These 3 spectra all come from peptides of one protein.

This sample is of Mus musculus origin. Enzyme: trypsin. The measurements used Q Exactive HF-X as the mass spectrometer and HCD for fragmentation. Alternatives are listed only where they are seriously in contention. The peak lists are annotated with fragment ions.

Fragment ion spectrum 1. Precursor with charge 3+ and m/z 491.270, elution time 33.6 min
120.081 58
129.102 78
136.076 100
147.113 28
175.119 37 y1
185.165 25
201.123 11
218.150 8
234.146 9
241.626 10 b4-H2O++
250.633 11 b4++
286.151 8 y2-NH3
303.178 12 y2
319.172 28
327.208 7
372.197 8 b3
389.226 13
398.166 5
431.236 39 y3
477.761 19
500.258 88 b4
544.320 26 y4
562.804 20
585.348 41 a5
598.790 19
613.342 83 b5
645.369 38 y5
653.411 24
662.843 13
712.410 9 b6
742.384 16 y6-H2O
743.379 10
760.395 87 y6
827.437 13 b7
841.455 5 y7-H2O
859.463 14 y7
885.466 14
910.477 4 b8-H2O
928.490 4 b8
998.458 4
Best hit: RQSQLVDTLQQR - near certain

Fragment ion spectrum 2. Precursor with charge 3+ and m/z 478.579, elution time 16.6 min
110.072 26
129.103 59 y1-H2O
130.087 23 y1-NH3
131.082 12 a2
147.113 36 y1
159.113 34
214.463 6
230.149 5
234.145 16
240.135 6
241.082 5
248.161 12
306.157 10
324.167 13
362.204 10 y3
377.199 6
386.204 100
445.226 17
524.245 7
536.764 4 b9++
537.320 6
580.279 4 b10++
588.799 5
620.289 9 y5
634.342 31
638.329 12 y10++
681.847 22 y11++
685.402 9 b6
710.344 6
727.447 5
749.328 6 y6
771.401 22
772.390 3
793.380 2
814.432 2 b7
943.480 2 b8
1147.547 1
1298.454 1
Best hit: ASLREKEEESQK - near certain
Probable co-eluting peptide: SVHGTEVTK/2 at m/z 479.25, with y2 248.161, b3 324.167, y6 634.342, b7 710.344, y7 771.401

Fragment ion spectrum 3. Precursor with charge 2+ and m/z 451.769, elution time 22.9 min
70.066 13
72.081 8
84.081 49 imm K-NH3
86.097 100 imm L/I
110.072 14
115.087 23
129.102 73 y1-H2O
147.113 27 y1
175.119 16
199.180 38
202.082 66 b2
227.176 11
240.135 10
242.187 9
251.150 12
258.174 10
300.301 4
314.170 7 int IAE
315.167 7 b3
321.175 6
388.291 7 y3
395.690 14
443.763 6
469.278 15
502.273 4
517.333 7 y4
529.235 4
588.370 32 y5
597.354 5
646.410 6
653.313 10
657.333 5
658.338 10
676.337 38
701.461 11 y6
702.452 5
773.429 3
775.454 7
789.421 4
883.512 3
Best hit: SNIAELKK - near certain

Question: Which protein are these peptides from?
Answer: Uveal autoantigen with coiled-coil domains and ankyrin repeats (Uaca, Q8CGB3).

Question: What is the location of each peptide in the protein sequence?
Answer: SNIAELKK (820-827), ASLREKEEESQK (1187-1198), RQSQLVDTLQQR (1346-1357).

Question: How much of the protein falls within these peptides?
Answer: 32 of 1411 residues, which is 2%.